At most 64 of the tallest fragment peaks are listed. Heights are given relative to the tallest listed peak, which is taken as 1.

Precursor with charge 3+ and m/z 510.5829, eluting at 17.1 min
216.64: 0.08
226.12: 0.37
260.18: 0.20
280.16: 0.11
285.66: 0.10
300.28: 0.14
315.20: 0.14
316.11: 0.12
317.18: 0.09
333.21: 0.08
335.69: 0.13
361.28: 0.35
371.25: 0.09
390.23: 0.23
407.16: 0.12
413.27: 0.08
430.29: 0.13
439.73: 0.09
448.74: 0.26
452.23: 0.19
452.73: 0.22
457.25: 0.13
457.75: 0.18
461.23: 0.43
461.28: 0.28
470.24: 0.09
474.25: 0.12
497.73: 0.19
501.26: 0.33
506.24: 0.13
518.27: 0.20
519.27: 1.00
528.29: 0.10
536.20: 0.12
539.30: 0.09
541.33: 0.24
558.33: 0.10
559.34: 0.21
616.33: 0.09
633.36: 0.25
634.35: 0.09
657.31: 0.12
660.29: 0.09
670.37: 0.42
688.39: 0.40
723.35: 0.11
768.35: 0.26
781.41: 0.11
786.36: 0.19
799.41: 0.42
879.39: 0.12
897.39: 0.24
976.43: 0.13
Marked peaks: [(519.27, "b5"), (688.39, "y6-H3PO4"), (226.12, "int PQ"), (361.28, "y3"), (501.26, "b5-H2O"), (768.35, "y6-H2O"), (897.39, "y7-NH3"), (390.23, "b4"), (559.34, "y5-H3PO4"), (786.36, "y6"), (497.73, "y8-NH3^2+"), (315.20, "b3-H2O"), (457.25, "y8-H3PO4^2+"), (506.24, "y8^2+"), (430.29, "y4-H3PO4"), (657.31, "y5"), (316.11, "int EGE"), (616.33, "b6"), (333.21, "b3")]
Possible sequences:
1. K(+4.03)AEGEPQEES(+79.97)PLK(+4.03), 0.99
PTMs: a SILAC label on K1, phosphorylation on S10 and a SILAC label on K13; Chemical formula: C61H93[2H]8N16O27P; Calculated monoisotopic mass: 1528.7262 Da; Share of listed intensity explained: 46%; Protein: Bcl-2-associated transcription factor 1 (BCLAF1, Q9NYF8); Measured neutral mass: 1528.727 Da; Stretches of unproven order: K1-E3, E9-S10, P11-K13

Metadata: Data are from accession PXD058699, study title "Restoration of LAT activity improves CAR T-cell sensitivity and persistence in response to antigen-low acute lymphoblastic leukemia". Origin (species): Homo sapiens. The sample: strain: Jurkat (CD22BBz CAR clone) co-incubated with NALM6; material: cells; time: 15 min co-incubation; extract: phosphopeptides (TiO2 and Fe-NTA enrichment); fraction: high pH fraction 5. Digestion enzyme: trypsin. Measured on Q Exactive HF-X (HCD).